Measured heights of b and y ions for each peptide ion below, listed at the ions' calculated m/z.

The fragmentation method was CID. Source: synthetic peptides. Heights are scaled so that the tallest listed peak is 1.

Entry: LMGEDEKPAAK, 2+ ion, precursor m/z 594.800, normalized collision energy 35
218.150  0.03 [y2]
245.132  0.10 [b2]
257.671  0.01 [y5^2]
289.187  0.01 [y3]
302.153  0.06 [b3]
322.192  0.01 [y6^2]
379.706  0.05 [y7^2]
386.240  0.28 [y4]
431.196  0.06 [b4]
444.227  0.02 [y8^2]
472.738  1.00 [y9^2]
486.229  0.01 [b9^2]
514.335  0.15 [y5]
521.747  0.01 [b10^2]
538.258  0.63 [y10^2]
546.223  0.10 [b5]
643.377  0.24 [y6]
675.265  0.06 [b6]
758.404  0.33 [y7]
803.360  0.11 [b7]
887.447  0.07 [y8]
900.413  0.01 [b8]
944.468  0.81 [y9]
971.450  0.04 [b9]
1042.487  0.12 [b10]
1075.509  0.04 [y10]

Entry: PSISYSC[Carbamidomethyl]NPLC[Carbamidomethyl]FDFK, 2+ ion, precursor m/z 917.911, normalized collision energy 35
294.181  0.17 [y2]
298.176  0.02 [b3]
385.208  0.06 [b4]
409.208  0.10 [y3]
463.726  0.01 [y7^2]
548.271  0.06 [b5]
556.277  0.25 [y4]
635.304  0.04 [b6]
644.278  0.02 [y10^2]
716.307  0.43 [y5]
725.810  0.03 [y11^2]
769.326  0.04 [y12^2]
795.334  0.06 [b7]
825.868  0.12 [y13^2]
829.391  0.07 [y6]
869.384  0.03 [y14^2]
909.377  0.13 [b8]
926.444  0.57 [y7]
1006.430  0.02 [b9]
1040.487  0.38 [y8]
1119.514  0.13 [b10]
1200.518  0.41 [y9]
1279.545  0.14 [b11]
1287.550  1.00 [y10]
1426.613  0.10 [b12]
1450.613  0.37 [y11]
1537.645  0.51 [y12]
1541.640  0.46 [b13]
1650.729  0.06 [y13]
1688.708  0.07 [b14]
1737.761  0.03 [y14]

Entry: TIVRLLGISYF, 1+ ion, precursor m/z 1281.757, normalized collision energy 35
416.182  0.01 [y3]
470.309  0.36 [b4]
529.266  0.01 [y4]
583.393  0.11 [b5]
586.287  0.01 [y5]
696.477  0.19 [b6]
699.371  0.04 [y6]
753.498  0.22 [b7]
812.455  0.05 [y7]
866.582  0.25 [b8]
953.614  0.32 [b9]
968.556  0.26 [y8]
1067.625  0.21 [y9]
1116.678  1.00 [b10]
1180.709  0.12 [y10]

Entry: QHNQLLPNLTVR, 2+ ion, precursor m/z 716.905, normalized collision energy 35
266.125  0.01 [b2]
274.187  0.01 [y2]
350.211  0.01 [y6^2]
367.701  0.01 [b6^2]
375.235  0.04 [y3]
380.168  0.02 [b3]
416.227  0.02 [b7^2]
463.295  0.02 [y8^2]
473.249  0.01 [b8^2]
488.319  0.13 [y4]
508.226  0.01 [b4]
527.324  0.01 [y9^2]
529.791  0.01 [b9^2]
580.315  0.02 [b10^2]
584.346  0.03 [y10^2]
602.362  0.04 [y5]
621.310  0.05 [b5]
629.849  0.04 [b11^2]
652.875  0.08 [y11^2]
699.415  1.00 [y6]
734.394  0.10 [b6]
812.499  0.15 [y7]
831.447  0.01 [b7]
925.583  0.07 [y8]
945.490  0.01 [b8]
1053.641  0.05 [y9]
1058.574  0.01 [b9]
1159.622  0.01 [b10]
1167.684  0.11 [y10]
1258.690  0.06 [b11]
1304.743  0.02 [y11]

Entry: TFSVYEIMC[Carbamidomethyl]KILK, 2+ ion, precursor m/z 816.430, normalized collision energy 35
249.123  0.13 [b2]
260.197  0.11 [y2]
336.155  0.09 [b3]
373.281  0.15 [y3]
435.224  0.12 [b4]
453.269  0.06 [y7^2]
501.376  0.11 [y4]
598.287  0.08 [b5]
599.322  0.22 [y9^2]
630.294  0.07 [b10^2]
648.856  0.27 [y10^2]
661.407  0.57 [y5]
686.836  0.10 [b11^2]
692.372  1.00 [y11^2]
727.330  0.21 [b6]
743.378  0.11 [b12^2]
765.907  0.19 [y12^2]
792.447  0.73 [y6]
840.414  0.11 [b7]
905.531  0.64 [y7]
971.454  0.07 [b8]
1034.574  0.72 [y8]
1131.485  0.08 [b9]
1197.637  0.98 [y9]
1259.580  0.17 [b10]
1296.705  0.13 [y10]
1372.664  0.42 [b11]
1383.737  0.28 [y11]
1485.748  0.27 [b12]

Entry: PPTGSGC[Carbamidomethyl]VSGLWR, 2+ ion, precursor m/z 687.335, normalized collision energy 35
195.113  0.01 [b2]
296.160  0.02 [b3]
353.182  0.02 [b4]
359.206  0.01 [y6^2]
361.198  0.08 [y2]
439.221  0.02 [y7^2]
440.214  0.04 [b5]
474.282  0.02 [y3]
497.235  0.01 [b6]
511.248  0.01 [y9^2]
531.304  0.11 [y4]
590.282  0.06 [y11^2]
618.336  0.23 [y5]
638.809  1.00 [y12^2]
657.266  0.03 [b7]
717.404  0.13 [y6]
756.334  0.05 [b8]
843.367  0.04 [b9]
877.435  0.08 [y7]
900.388  0.03 [b10]
934.456  0.19 [y8]
1013.472  0.09 [b11]
1021.488  0.09 [y9]
1078.510  0.25 [y10]
1179.557  0.22 [y11]
1199.551  0.05 [b12]
1276.610  0.14 [y12]

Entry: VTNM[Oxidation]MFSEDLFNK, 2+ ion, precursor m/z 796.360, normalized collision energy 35
261.156  0.12 [y2]
315.166  0.03 [b3]
383.193  0.01 [y6^2]
408.224  0.32 [y3]
426.709  0.01 [y7^2]
462.202  0.10 [b4]
500.243  0.03 [y8^2]
521.308  0.22 [y4]
593.242  0.17 [b5]
636.335  0.35 [y5]
639.281  0.03 [y10^2]
696.302  0.93 [y11^2]
740.311  0.26 [b6]
746.826  0.22 [y12^2]
765.378  0.23 [y6]
827.343  0.02 [b7]
852.410  1.00 [y7]
956.385  0.17 [b8]
999.478  0.89 [y8]
1071.412  0.13 [b9]
1130.519  0.51 [y9]
1184.496  0.18 [b10]
1277.554  0.19 [y10]
1331.565  0.18 [b11]
1391.597  0.14 [y11]
1445.608  0.11 [b12]
1492.645  0.01 [y12]

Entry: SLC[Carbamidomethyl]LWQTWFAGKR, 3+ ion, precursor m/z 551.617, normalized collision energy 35
175.119  0.01 [y1]
180.621  0.01 [y3^2]
201.123  0.04 [b2]
216.140  0.01 [y4^2]
289.674  0.01 [y5^2]
303.214  0.01 [y2]
360.235  0.01 [y3]
361.154  0.03 [b3]
382.714  0.01 [y6^2]
431.272  0.01 [y4]
433.238  0.01 [y7^2]
474.238  0.02 [b4]
497.267  0.02 [y8^2]
578.341  0.01 [y5]
590.307  0.15 [y9^2]
646.849  0.21 [y10^2]
660.317  0.01 [b5]
726.864  1.00 [y11^2]
739.866  0.01 [b12^2]
764.420  0.01 [y6]
783.406  0.01 [y12^2]
788.376  0.01 [b6]
865.468  0.01 [y7]
889.424  0.01 [b7]
993.526  0.01 [y8]
1179.606  0.01 [y9]
1222.571  0.01 [b9]

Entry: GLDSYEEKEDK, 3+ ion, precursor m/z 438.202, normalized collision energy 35
147.113  0.01 [y1]
171.113  0.07 [b2]
260.142  0.01 [y4^2]
262.140  0.01 [y2]
286.140  0.01 [b3]
324.664  0.01 [y5^2]
373.172  0.01 [b4]
389.185  0.01 [y6^2]
391.182  0.01 [y3]
461.711  0.01 [b8^2]
470.717  0.01 [y7^2]
514.233  0.05 [y8^2]
519.277  0.01 [y4]
526.233  0.01 [b9^2]
536.235  0.01 [b5]
571.746  1.00 [y9^2]
583.746  0.01 [b10^2]
628.288  0.01 [y10^2]
648.320  0.01 [y5]
665.278  0.01 [b6]
777.362  0.01 [y6]
794.320  0.01 [b7]
922.415  0.01 [b8]

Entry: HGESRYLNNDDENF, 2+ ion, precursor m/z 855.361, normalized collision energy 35
280.129  0.02 [y2]
324.130  0.04 [b3]
409.172  0.02 [y3]
411.162  0.01 [b4]
422.209  0.01 [b7^2]
479.230  0.02 [b8^2]
524.199  0.02 [y4]
536.252  0.04 [b9^2]
567.263  0.06 [b5]
593.765  0.23 [b10^2]
639.226  0.01 [y5]
650.284  0.01 [y10^2]
651.279  0.60 [b11^2]
693.800  0.02 [y11^2]
715.800  0.43 [b12^2]
730.327  0.07 [b6]
753.269  0.03 [y6]
772.822  1.00 [b13^2]
786.832  0.03 [y13^2]
843.411  0.21 [b7]
867.312  0.02 [y7]
957.454  0.15 [b8]
980.396  0.02 [y8]
1071.497  0.08 [b9]
1143.459  0.03 [y9]
1186.524  0.18 [b10]
1299.560  0.01 [y10]
1301.551  0.15 [b11]
1386.592  0.12 [y11]
1430.593  0.05 [b12]
1515.635  0.07 [y12]
1544.636  0.01 [b13]
1572.656  0.11 [y13]

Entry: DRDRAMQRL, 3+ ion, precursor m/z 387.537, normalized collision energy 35
132.102  0.03 [y1]
136.571  0.01 [b2^2]
194.085  0.01 [b3^2]
208.634  0.01 [y3^2]
272.135  1.00 [b2]
274.155  0.04 [y4^2]
288.203  0.07 [y2]
307.654  0.13 [b5^2]
373.174  0.35 [b6^2]
387.724  0.08 [y6^2]
416.262  0.66 [y3]
437.203  0.84 [b7^2]
445.237  0.90 [y7^2]
515.254  0.35 [b8^2]
523.288  0.01 [y8^2]
547.302  0.30 [y4]
614.300  0.01 [b5]
618.339  0.30 [y5]
745.341  0.01 [b6]
873.400  0.01 [b7]
889.467  0.01 [y7]

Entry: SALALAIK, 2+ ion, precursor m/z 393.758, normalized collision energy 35
147.113  0.03 [y1]
159.076  0.29 [b2]
222.663  0.01 [y4^2]
258.181  0.01 [y5^2]
260.197  0.03 [y2]
272.160  0.13 [b3]
314.723  0.13 [y6^2]
331.234  0.05 [y3]
343.198  0.06 [b4]
350.242  0.01 [y7^2]
444.318  0.11 [y4]
456.282  0.03 [b5]
515.355  0.35 [y5]
527.319  0.03 [b6]
628.439  1.00 [y6]
640.403  0.05 [b7]
699.476  0.02 [y7]

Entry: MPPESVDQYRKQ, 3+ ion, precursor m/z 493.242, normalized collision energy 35
147.076  0.01 [y1]
229.101  0.05 [b2]
275.171  0.01 [y2]
297.672  0.01 [y4^2]
326.153  0.01 [b3]
361.701  0.05 [y5^2]
419.214  0.01 [y6^2]
431.272  0.01 [y3]
455.196  0.01 [b4]
512.265  0.03 [y8^2]
542.228  0.01 [b5]
576.786  0.02 [y9^2]
594.336  0.01 [y4]
602.277  0.01 [b10^2]
625.312  1.00 [y10^2]
641.296  0.01 [b6]
666.324  0.03 [b11^2]
673.839  0.59 [y11^2]
722.394  0.01 [y5]
756.323  0.02 [b7]
837.421  0.01 [y6]
884.382  0.01 [b8]
936.490  0.01 [y7]
1023.522  0.01 [y8]
1152.564  0.01 [y9]
1203.546  0.01 [b10]

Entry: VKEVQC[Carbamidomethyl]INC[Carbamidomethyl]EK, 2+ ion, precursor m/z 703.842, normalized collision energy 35
228.171  0.11 [b2]
276.155  0.03 [y2]
332.160  0.01 [y5^2]
357.213  0.24 [b3]
412.175  0.01 [y6^2]
429.231  0.01 [b7^2]
436.186  0.13 [y3]
456.282  0.12 [b4]
486.253  0.01 [b8^2]
525.739  0.01 [y8^2]
550.229  0.44 [y4]
566.268  0.06 [b9^2]
584.340  0.09 [b5]
590.260  0.01 [y9^2]
630.789  0.02 [b10^2]
654.308  0.46 [y10^2]
663.313  0.20 [y5]
744.371  0.08 [b6]
823.344  0.56 [y6]
857.455  0.27 [b7]
951.402  0.61 [y7]
971.498  0.12 [b8]
1050.471  0.60 [y8]
1131.529  0.05 [b9]
1179.513  1.00 [y9]
1260.571  0.16 [b10]
1307.608  0.01 [y10]